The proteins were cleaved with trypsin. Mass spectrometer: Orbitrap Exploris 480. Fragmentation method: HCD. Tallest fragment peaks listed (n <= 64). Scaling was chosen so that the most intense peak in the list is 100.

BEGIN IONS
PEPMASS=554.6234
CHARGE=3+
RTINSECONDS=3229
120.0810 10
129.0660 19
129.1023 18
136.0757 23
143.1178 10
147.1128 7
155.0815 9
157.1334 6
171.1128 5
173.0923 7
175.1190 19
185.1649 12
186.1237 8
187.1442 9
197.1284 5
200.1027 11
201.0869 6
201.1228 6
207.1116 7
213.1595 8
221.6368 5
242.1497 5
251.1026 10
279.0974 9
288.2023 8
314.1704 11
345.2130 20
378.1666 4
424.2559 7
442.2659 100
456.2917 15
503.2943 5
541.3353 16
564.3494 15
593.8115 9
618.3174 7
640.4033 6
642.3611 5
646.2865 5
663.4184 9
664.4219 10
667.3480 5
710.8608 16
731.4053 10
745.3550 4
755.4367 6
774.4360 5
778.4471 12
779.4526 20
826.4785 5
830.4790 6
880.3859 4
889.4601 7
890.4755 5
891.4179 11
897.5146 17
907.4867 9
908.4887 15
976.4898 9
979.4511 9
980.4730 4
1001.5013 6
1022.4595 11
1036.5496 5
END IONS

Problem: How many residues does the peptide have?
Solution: Residues: 16.

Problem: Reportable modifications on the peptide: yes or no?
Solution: The answer is no.

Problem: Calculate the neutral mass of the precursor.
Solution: 1660.848 Da, obtained as 3 × (m/z − 1.00728).

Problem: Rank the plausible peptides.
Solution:
1) AGISFGKDDMVVPPTK	secure

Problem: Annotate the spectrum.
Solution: Imm-F at 120.0810 | b(2) at 129.0660 | y(1)-H2O at 129.1023 | y(1) at 147.1128 | y(4) 2+ at 221.6368 | b(3) at 242.1497 | y(3) at 345.2130 | y(4)-H2O at 424.2559 | y(4) at 442.2659 | y(5) at 541.3353 | y(11) 2+ at 593.8115 | y(6) at 640.4033 | y(12) 2+ at 667.3480 | y(13) 2+ at 710.8608 | b(9) at 891.4179 | y(9) at 1001.5013 | b(10) at 1022.4595

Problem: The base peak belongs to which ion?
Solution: Identity of m/z 442.2659: y(4) - the last 4 residues (PPTK), charge 1+.

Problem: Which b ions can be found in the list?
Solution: b2, b3, b9 and b10.

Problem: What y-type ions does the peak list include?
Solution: y1, y3, y4, y5, y6, y9, y11, y12 and y13.

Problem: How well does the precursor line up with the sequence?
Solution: Computed m/z 554.6238, giving -0.6 ppm error.